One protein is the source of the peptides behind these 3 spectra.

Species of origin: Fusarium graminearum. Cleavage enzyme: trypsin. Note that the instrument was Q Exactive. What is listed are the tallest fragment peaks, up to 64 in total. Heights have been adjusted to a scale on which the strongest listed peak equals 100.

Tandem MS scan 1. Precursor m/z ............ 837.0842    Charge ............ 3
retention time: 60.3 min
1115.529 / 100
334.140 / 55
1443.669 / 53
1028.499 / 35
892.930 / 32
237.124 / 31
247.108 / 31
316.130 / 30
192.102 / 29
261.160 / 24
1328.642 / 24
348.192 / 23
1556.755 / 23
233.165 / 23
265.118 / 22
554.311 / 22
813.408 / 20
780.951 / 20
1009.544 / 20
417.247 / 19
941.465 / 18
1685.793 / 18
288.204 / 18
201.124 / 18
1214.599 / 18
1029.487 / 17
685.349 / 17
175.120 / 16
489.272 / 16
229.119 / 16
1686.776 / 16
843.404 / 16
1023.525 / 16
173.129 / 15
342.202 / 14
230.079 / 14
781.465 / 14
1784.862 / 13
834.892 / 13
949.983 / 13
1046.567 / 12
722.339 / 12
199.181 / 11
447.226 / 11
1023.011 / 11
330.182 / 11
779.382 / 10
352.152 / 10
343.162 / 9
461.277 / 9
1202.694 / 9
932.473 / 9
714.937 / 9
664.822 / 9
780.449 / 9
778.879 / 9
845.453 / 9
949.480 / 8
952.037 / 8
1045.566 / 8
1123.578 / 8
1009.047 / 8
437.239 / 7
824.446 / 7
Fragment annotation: 173.13 (int. SI-28); 175.12 (y1); 201.12 (int. SI); 229.12 (int. VE); 230.08 (int. DN); 233.17 (int. IF-28); 237.12 (a2); 247.11 (b2-18); 261.16 (int. IF); 265.12 (b2); 288.20 (y2); 330.18 (int. SIF-18); 334.14 (b3-18); 342.20 (int. IVE); 343.16 (int. IDN); 348.19 (int. SIF); 352.15 (b3); 417.25 (y3); 447.23 (b4-18); 461.28 (int. SIFI); 489.27 (int. FIVE); 554.31 (y4); 664.82 (y11^2+); 685.35 (y5); 722.34 (y12^2+); 778.88 (y13^2+); 779.38 (y13^2+ M+1); 813.41 (y6); 834.89 (y14-17^2+); 843.40 (y14^2+); 892.93 (y15^2+); 941.47 (y7); 949.48 (y16^2+); 949.98 (y16^2+ M+1); 1023.01 (y17^2+); 1028.50 (y8); 1115.53 (y9); 1214.60 (y10); 1328.64 (y11); 1443.67 (y12); 1556.76 (y13); 1685.79 (y14); 1784.86 (y15)
Matches:
1. YTSIFIVEIDNVSSQQMHEIR, high

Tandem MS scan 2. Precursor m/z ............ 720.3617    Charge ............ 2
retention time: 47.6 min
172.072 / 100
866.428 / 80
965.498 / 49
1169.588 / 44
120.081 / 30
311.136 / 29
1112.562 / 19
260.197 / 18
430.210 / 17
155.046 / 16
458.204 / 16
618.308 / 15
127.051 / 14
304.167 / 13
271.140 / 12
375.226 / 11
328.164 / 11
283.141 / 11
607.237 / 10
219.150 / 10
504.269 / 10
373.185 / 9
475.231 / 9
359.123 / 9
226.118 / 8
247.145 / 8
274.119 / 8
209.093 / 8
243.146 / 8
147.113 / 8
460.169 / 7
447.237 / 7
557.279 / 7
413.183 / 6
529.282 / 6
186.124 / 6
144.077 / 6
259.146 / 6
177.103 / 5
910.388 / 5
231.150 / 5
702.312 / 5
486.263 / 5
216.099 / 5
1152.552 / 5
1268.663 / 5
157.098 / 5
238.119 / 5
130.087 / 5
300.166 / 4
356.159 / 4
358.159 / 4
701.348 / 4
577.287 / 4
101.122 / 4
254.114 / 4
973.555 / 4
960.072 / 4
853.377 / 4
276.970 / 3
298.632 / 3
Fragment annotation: 120.08 (imm. F); 130.09 (y1-17); 144.08 (a2); 147.11 (y1); 155.05 (b2-17); 157.10 (int. VG); 172.07 (b2); 216.10 (int. TN); 219.15 (int. FV-28); 243.15 (a3); 247.15 (int. FV); 254.11 (b3-17); 260.20 (y2); 271.14 (b3); 300.17 (a4); 304.17 (int. VGF); 311.14 (b4-17); 328.16 (b4); 359.12 (int. NED); 375.23 (y3); 447.24 (a5); 458.20 (b5-17); 460.17 (int. TNED); 475.23 (b5); 486.26 (y4-18); 504.27 (y4); 557.28 (b6-17); 618.31 (y5); 701.35 (y6-18); 866.43 (y7); 965.50 (y8); 1112.56 (y9); 1152.55 (y10-17); 1169.59 (y10); 1268.66 (y11)
Matches:
1. GNVGFVFTNEDLK, high

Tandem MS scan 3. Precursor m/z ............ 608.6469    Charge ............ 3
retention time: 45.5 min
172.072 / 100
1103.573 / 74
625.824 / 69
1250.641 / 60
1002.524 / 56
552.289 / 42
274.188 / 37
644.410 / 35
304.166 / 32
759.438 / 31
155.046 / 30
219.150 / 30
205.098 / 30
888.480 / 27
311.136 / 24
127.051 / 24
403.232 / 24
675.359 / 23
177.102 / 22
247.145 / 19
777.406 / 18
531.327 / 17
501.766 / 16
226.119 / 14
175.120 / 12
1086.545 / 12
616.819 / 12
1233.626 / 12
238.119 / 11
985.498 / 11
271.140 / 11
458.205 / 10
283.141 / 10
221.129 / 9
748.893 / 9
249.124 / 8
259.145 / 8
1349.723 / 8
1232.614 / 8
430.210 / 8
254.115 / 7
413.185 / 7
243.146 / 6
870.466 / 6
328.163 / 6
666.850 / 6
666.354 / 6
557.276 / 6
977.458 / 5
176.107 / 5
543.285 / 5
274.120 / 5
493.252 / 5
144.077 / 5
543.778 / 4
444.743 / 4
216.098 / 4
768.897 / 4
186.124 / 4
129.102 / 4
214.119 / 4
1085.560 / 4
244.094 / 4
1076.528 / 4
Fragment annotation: 144.08 (a2); 155.05 (b2-17); 172.07 (b2); 175.12 (y1); 177.10 (int. GF-28); 186.12 (int. NV-28); 205.10 (int. GF); 214.12 (int. NV); 216.10 (int. TN); 219.15 (int. FV-28); 221.13 (int. FT-28); 243.15 (a3); 244.09 (int. NE); 247.15 (int. FV); 249.12 (int. FT); 254.12 (b3-17); 271.14 (b3); 274.19 (y2); 304.17 (int. VGF); 311.14 (b4-17); 328.16 (b4); 403.23 (y3); 444.74 (y7^2+); 458.21 (b5-17); 493.25 (y8-17^2+); 501.77 (y8^2+); 531.33 (y4); 543.29 (y9-18^2+); 543.78 (y9-17^2+); 552.29 (y9^2+); 557.28 (b6-17); 616.82 (y10-18^2+); 625.82 (y10^2+); 644.41 (y5); 666.35 (y11-18^2+); 666.85 (y11-17^2+); 675.36 (y11^2+); 748.89 (y12^2+); 759.44 (y6); 768.90 (y13-17^2+); 777.41 (y13^2+); 870.47 (y7-18); 888.48 (y7); 985.50 (y8-17); 1002.52 (y8); 1085.56 (y9-18); 1086.55 (y9-17); 1103.57 (y9); 1250.64 (y10)
Matches:
1. GNVGFVFTNEDLKEVR, high

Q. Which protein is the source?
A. 60S acidic ribosomal protein P0 (FUG_LOCUS477282, A0A4U9EUQ8, Gibberella zeae).

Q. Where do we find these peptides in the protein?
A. YTSIFIVEIDNVSSQQMHEIR (21-41), GNVGFVFTNEDLK (81-93), GNVGFVFTNEDLKEVR (81-96).

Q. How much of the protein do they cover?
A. 37 of 311 residues (12%).